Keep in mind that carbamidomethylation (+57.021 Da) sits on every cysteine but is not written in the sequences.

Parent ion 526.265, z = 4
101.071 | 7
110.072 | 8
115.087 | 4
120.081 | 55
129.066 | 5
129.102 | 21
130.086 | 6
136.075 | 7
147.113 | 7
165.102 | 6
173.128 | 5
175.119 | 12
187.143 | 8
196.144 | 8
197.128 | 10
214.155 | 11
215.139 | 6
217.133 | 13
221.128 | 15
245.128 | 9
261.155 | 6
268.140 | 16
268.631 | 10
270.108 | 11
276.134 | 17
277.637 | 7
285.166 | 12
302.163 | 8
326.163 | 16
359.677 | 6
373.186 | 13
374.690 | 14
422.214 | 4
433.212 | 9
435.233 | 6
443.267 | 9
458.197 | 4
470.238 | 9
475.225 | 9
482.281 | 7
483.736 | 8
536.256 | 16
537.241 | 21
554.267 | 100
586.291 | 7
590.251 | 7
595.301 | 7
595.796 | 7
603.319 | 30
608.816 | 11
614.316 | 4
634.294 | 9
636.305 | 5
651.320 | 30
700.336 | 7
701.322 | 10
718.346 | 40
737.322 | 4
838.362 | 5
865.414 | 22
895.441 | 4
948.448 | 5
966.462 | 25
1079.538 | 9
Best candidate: QRPGDPPFQITFN[Deamidated]GRENK
P(correct): 99%
Lower-ranked matches: none
Mods: deamidation on N13; Elemental formula: C92H140N28O29; Calculated monoisotopic mass: 2101.0341 Da; Matched intensity: 82%; Backbone bonds with an ion: 12 of 17; Organism: Homo sapiens; Neutral mass: 2101.031 Da; Order not shown by the fragments: Q1-R2, P3-D5, G14-E16
Peak annotations:
101.071 | 7 a1
110.072 | 8 ?
115.087 | 4 ?
120.081 | 55 immonium F
129.066 | 5 ?
129.102 | 21 y1-H2O
130.086 | 6 y1-NH3
136.075 | 7 ?
147.113 | 7 y1
165.102 | 6 ?
173.128 | 5 ?
175.119 | 12 ?
187.143 | 8 int. IT-CO
196.144 | 8 ?
197.128 | 10 int. IT-H2O
214.155 | 11 ?
215.139 | 6 int. IT
217.133 | 13 int. PF-CO
221.128 | 15 ?
245.128 | 9 int. PF
261.155 | 6 y2
268.140 | 16 b2-NH3
268.631 | 10 b5-H2O 2+
270.108 | 11 int. PGD
276.134 | 17 int. FQ
277.637 | 7 b5 2+
285.166 | 12 b2
302.163 | 8 y5 2+
326.163 | 16 b6 2+
359.677 | 6 y6 2+
373.186 | 13 int. PFQ
374.690 | 14 b7 2+
422.214 | 4 b4-NH3
433.212 | 9 y7 2+
435.233 | 6 ?
443.267 | 9 ?
458.197 | 4 int. N[Deamidated]GRE
470.238 | 9 int. PPFQ
475.225 | 9 y8-NH3 2+
482.281 | 7 ?
483.736 | 8 y8 2+
536.256 | 16 b5-H2O
537.241 | 21 b5-NH3
554.267 | 100 b5
586.291 | 7 y5-NH3
590.251 | 7 ?
595.301 | 7 y10-H2O 2+
595.796 | 7 y10-NH3 2+
603.319 | 30 y5
608.816 | 11 ?
614.316 | 4 ?
634.294 | 9 b6-NH3
636.305 | 5 ?
651.320 | 30 b6
700.336 | 7 y6-H2O
701.322 | 10 y6-NH3
718.346 | 40 y6
737.322 | 4 ?
838.362 | 5 ?
865.414 | 22 y7
895.441 | 4 b8
948.448 | 5 y8-H2O
966.462 | 25 y8
1079.538 | 9 y9

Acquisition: The sample derives from Homo sapiens. Experimental condition: material: primary fibroblasts; treatment: interleukin 1-beta; extract: cytoplasmic fraction; method: Q Exactive, data-dependent, label-free. The protein sample was treated with trypsin for digestion. Note that fragmentation was by HCD.